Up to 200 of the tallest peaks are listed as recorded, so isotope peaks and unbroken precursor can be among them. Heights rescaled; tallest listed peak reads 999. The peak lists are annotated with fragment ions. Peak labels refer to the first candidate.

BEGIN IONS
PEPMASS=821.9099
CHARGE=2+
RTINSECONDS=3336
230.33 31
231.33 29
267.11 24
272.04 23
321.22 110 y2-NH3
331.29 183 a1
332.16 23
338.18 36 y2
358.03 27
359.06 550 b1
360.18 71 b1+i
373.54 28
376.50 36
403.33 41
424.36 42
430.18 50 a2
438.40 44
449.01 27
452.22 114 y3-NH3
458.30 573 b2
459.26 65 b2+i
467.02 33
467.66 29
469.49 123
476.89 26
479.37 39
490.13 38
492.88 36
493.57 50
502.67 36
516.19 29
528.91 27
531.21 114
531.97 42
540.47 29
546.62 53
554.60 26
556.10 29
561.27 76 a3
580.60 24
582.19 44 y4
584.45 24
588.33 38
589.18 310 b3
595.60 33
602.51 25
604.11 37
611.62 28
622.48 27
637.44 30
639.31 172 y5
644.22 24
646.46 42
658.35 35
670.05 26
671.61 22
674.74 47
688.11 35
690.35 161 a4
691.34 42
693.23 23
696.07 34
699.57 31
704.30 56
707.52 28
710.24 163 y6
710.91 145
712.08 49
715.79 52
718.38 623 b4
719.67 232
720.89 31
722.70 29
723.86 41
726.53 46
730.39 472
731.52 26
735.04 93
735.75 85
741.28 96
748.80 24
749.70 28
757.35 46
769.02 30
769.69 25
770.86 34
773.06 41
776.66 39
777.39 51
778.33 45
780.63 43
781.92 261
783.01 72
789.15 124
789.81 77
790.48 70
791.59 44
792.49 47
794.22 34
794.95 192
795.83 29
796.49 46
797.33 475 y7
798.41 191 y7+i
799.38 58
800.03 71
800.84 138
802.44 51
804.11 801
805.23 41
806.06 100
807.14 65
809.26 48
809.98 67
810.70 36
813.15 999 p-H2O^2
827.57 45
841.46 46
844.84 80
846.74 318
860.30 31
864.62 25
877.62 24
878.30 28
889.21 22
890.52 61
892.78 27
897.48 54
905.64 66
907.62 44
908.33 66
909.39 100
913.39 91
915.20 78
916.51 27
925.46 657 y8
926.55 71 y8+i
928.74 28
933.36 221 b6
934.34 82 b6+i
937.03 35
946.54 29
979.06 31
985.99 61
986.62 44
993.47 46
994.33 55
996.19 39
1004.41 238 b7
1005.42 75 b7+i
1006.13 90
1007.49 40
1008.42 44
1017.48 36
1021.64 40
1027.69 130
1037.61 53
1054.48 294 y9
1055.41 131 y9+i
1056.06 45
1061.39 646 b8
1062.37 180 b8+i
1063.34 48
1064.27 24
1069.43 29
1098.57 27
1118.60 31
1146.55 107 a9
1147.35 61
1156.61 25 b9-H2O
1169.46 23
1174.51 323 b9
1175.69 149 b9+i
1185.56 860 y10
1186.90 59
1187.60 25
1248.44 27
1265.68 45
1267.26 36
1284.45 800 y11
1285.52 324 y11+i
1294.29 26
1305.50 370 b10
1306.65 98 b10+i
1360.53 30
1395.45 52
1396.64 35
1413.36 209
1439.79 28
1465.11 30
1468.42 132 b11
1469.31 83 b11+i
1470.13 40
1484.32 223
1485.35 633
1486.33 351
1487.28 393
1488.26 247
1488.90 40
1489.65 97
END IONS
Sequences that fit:
  [TMT6plex]-EVMEQSAGIMYR	99%
Theoretical neutral mass: 1641.8058 Da | Error: -0.3 ppm | Matched intensity: 49% | Cleavages seen: 11 of 11 | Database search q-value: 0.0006

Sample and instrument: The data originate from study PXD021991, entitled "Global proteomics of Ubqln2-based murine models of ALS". Species in the dataset: Homo sapiens and Mus musculus. Sample details: material: hippocampus; tmt channels: Ubqln2 knockout and wild type littermates mixed; method: TMT10-plex SPS-MS3, Orbitrap Fusion; fraction: 2. Proteins were digested with trypsin. Fragmentation mode: CID. The fragment scans are low resolution (about ±0.5 m/z).